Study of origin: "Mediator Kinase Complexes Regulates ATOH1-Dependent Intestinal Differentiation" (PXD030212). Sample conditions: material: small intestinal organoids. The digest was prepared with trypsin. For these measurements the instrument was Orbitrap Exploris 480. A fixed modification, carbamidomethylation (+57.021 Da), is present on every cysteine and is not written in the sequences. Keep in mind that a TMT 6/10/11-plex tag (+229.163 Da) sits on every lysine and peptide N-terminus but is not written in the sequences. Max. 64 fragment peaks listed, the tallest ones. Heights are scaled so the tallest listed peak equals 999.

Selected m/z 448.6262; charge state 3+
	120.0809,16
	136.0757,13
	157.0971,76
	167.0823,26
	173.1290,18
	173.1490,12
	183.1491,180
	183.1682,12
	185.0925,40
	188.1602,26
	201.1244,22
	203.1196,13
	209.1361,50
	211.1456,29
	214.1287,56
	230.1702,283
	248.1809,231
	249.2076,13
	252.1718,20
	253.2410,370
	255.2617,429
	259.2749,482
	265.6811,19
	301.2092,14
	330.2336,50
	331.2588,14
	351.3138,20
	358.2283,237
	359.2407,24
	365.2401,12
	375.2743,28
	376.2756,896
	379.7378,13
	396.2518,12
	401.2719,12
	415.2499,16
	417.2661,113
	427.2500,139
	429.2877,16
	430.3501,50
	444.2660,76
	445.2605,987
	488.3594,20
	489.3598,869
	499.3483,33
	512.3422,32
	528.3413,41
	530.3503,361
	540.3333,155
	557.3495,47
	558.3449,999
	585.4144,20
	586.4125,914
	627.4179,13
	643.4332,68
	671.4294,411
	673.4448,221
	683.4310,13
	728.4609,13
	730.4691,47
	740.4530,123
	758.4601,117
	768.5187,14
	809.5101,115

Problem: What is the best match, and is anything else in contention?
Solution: QSLLSPLK
Posterior probability: 0.99
Close rivals: n/a

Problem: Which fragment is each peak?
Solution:
* 376.2756 = y1 +K
* 489.3598 = y2 +L
* 586.4125 = y3 +P
* 673.4448 = y4 +S
* 358.2283 = b1 +Q
* 445.2605 = b2 +S
* 558.3449 = b3 +L
* 671.4294 = b4 +L
* 758.4601 = b5 +S
* 768.5187 = y5-H2O
* 427.2500 = b2-H2O
* 540.3333 = b3-H2O
* 740.4530 = b5-H2O
* 330.2336 = a1
* 417.2661 = a2
* 530.3503 = a3
* 643.4332 = a4
* 730.4691 = a5
* 157.0971 = SP-CO internal
* 167.0823 = SP-H2O internal
* 173.1290 = SL-CO internal
* 183.1491 = PL-CO internal
* 185.0925 = SP internal
* 201.1244 = SL internal
* 211.1456 = PL internal
* 230.1702 = whole tag

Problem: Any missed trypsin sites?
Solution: No missed sites.